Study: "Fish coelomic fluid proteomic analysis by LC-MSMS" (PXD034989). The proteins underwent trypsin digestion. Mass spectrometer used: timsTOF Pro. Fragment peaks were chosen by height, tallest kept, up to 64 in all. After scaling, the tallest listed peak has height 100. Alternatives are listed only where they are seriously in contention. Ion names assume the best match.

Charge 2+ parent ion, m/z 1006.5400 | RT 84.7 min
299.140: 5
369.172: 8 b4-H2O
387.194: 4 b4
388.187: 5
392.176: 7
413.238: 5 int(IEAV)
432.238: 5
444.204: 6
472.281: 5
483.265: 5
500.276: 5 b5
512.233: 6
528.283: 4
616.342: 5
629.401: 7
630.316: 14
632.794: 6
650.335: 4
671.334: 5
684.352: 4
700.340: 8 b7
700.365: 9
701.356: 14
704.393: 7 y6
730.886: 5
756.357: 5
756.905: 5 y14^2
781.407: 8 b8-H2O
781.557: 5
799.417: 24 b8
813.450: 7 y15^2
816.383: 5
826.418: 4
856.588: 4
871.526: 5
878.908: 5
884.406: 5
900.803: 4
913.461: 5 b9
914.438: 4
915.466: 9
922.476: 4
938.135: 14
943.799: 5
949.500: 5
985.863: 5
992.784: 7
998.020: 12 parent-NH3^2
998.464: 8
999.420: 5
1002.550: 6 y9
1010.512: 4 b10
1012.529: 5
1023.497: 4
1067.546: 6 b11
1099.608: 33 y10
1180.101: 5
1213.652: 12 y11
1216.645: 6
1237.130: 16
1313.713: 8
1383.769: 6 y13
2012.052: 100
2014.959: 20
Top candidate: AVESIEAVNPGLQMLDVVK (near certain, 99%)
Modified residues: none | Monoisotopic mass: 2011.0660 Da | Error: -0.3 ppm | Bonds covered: 9 of 18 | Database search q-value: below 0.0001 | Observed mass: 2011.065 Da